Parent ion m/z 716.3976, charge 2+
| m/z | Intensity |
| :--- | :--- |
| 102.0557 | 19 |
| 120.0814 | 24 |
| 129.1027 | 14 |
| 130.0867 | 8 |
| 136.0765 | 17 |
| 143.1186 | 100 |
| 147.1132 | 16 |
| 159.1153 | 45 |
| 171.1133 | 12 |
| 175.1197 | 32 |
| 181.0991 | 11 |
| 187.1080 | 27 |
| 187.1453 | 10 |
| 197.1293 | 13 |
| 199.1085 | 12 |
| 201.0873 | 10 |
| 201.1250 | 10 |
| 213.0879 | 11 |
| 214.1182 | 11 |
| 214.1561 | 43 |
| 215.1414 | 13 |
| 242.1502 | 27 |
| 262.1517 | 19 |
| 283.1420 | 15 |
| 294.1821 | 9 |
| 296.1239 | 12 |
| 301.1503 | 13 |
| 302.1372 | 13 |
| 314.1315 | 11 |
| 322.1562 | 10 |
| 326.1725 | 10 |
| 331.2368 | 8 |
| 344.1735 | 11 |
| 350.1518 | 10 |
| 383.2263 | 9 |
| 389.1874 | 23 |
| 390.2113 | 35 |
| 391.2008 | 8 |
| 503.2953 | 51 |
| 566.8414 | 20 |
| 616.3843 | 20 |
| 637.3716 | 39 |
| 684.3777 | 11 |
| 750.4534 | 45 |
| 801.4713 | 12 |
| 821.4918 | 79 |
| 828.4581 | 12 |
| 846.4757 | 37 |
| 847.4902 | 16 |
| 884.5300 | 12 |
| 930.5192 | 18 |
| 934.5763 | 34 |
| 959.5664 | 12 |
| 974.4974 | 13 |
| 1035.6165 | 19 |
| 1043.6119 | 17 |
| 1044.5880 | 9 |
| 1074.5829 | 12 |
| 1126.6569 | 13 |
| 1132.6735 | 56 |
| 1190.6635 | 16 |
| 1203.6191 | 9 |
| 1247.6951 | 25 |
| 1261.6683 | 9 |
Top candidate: (cam)-LAM(ox)LEEDLLALK - 70%
Peak labels:
147.1132,y1
331.2368,y3
801.4713,y7
930.5192,y8
1043.6119,y9
1261.6683,y11
171.1133,b1
242.1502,b2
389.1874,b3
129.1027,y1-H2O
130.0867,y1-NH3
143.1186,a1
214.1561,a2
102.0557,immonium E

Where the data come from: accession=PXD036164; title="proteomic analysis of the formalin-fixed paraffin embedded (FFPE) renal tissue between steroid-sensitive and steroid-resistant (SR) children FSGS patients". The sample was prepared from Homo sapiens. For digestion, trypsin was used. Fragment spectra were generated by HCD and measured on Q Exactive HF.